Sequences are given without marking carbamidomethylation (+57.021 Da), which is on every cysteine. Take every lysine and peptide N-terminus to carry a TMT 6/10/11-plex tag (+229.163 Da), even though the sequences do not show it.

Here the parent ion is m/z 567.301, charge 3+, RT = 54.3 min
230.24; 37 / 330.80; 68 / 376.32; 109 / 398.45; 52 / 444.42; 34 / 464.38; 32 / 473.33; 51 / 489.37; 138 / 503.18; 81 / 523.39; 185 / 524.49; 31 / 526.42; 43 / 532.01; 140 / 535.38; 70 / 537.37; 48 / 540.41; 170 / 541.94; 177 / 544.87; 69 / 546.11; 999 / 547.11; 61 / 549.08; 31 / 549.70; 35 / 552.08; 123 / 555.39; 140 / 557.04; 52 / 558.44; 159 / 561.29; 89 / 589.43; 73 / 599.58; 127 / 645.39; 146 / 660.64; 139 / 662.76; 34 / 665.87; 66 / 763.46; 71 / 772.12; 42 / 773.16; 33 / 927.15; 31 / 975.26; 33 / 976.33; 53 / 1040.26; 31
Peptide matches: {"SADYM[Oxidation]NLHFK": 0.99}
Mods: oxidation on M5
Chemical formula: C71[13C]8H120N16[15N]2O21S
Calculated mass: 1698.8805 Da
Share of listed intensity explained: 26%
Cleavages seen: 6 of 9
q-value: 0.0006
Precursor neutral mass: 1698.881 Da
Stretches of unproven order: S1-D3, Y4-M5
Peak labels:
m/z 523.39: y2
m/z 660.64: y3
m/z 599.58: y7^2
m/z 376.32: y1
m/z 561.29: prec-H2O^3
m/z 503.18: b3
m/z 589.43: b8^2
m/z 330.80: y3^2
m/z 398.45: b5-H2O^2
m/z 444.42: y5^2
m/z 662.76: b9^2
m/z 464.38: b6^2
m/z 524.49: y2 13C

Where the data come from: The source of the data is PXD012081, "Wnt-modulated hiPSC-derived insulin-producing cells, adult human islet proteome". The sample is from Homo sapiens. Cells and islets lysed, FASP digestion, TMT 11-plex labelling, offline basic pH reversed-phase fractionation into 12 fractions; nanoLC (Accucore C18, 2.5 h gradient) on Orbitrap Fusion with multi-notch SPS-MS3 quantification. Recorded for this sample: run type: fraction series; material: hiPSC-derived pancreatic endocrine cells and adult pancreatic islets (mixed in TMT pool); extract: basic pH reversed-phase peptide fraction. The protease used was trypsin. Peptides were fragmented with CID and the spectra were recorded on Orbitrap Fusion. MS2 resolution: low (0.5 m/z tolerance).